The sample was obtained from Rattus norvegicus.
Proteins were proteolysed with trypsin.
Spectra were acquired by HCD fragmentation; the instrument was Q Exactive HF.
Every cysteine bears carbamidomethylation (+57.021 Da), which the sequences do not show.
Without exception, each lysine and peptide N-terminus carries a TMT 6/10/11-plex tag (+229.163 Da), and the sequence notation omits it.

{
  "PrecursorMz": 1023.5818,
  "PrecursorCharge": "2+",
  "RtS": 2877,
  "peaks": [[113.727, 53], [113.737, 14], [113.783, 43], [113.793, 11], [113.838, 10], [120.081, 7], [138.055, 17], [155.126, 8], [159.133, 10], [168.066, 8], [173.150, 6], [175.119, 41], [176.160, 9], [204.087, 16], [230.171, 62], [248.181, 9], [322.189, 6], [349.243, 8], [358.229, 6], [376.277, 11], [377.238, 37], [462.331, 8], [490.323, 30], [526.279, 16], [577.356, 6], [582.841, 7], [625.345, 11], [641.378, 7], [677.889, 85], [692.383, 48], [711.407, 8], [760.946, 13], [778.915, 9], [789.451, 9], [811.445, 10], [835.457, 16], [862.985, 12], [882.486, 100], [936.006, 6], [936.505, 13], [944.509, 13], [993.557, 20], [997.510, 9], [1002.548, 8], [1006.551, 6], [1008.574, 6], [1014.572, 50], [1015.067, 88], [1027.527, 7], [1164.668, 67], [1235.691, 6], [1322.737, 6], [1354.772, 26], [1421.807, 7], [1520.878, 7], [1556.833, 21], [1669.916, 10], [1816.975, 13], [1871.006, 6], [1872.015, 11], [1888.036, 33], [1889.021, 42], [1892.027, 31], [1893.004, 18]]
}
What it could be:
  FISDKDASVVGFFR (0.99)
Molecular formula: C90[13C]8H150N20[15N]2O25
Calculated monoisotopic mass: 2045.1352 Da
Precursor error: +6.8 ppm
Bonds covered: 13 of 13
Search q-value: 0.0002
From protein: Protein disulfide-isomerase A3 (Pdia3, P11598)
Position in protein: 148-161
Measured neutral mass: 2045.149 Da
Peak annotations: 120.08 is imm F; 175.12 is y1; 230.17 is tag ion; 322.19 is y2; 349.24 is a1; 377.24 is b1; 462.33 is a2; 490.32 is b2; 526.28 is y4; 577.36 is b3; 625.35 is y5; 677.89 is y10(2+); 692.38 is b4; 711.41 is b9(2+); 760.95 is b10(2+); 778.92 is y12(2+); 789.45 is b11(2+); 811.45 is y7; 835.46 is y13(2+); 862.99 is b12(2+); 882.49 is y8; 997.51 is y9; 1014.57 is precursor-H2O(2+); 1015.07 is precursor-NH3(2+); 1164.67 is b6; 1235.69 is b7; 1322.74 is b8; 1354.77 is y10; 1421.81 is b9; 1520.88 is b10; 1556.83 is y12; 1669.92 is y13; 1872.02 is b13